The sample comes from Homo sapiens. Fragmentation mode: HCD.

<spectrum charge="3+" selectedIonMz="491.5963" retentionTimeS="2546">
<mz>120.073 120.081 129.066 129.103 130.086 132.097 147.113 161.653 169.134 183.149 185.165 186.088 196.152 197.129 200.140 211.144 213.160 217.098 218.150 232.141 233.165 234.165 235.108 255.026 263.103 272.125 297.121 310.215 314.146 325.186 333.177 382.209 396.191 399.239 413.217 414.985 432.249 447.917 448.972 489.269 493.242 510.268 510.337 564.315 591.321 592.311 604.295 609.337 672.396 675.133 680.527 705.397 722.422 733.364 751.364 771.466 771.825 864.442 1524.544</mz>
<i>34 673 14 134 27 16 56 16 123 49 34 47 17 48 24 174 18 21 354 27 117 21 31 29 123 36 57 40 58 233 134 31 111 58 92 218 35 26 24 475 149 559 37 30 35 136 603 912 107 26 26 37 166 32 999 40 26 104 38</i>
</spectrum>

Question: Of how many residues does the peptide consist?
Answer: Peptide length = 14 residues.

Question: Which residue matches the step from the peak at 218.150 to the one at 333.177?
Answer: They sit 115.027 apart, and that matches aspartate (D) (residue mass 115.027).

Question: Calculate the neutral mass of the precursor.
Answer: 1471.767 Da, from (m/z − 1.00728) × 3.

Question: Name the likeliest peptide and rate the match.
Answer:
1) PVQGQVLFDGVDAK (0.99)

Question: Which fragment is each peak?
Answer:
- immonium F, 120.081
- y1-H2O, 129.103
- y1-NH3, 130.086
- y1, 147.113
- a2, 169.134
- int VL-CO, 185.165
- int QG, 186.088
- b2, 197.129
- y2-H2O, 200.140
- int VL, 213.160
- y2, 218.150
- int FD-CO, 235.108
- int FD, 263.103
- int DGV, 272.125
- int QGQ, 314.146
- b3, 325.186
- y3, 333.177
- b4, 382.209
- int VQGQ, 413.217
- y4, 432.249
- y5, 489.269
- b5-NH3, 493.242
- b5, 510.268
- b6-H2O, 591.321
- b6-NH3, 592.311
- y6, 604.295
- b6, 609.337
- b7-NH3, 705.397
- b7, 722.422
- y7, 751.364
- y8, 864.442

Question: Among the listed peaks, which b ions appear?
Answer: b2, b3, b4, b5, b6 and b7.

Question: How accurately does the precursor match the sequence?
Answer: Taking 491.5963 as the calculated m/z, the error equals 0.0 ppm.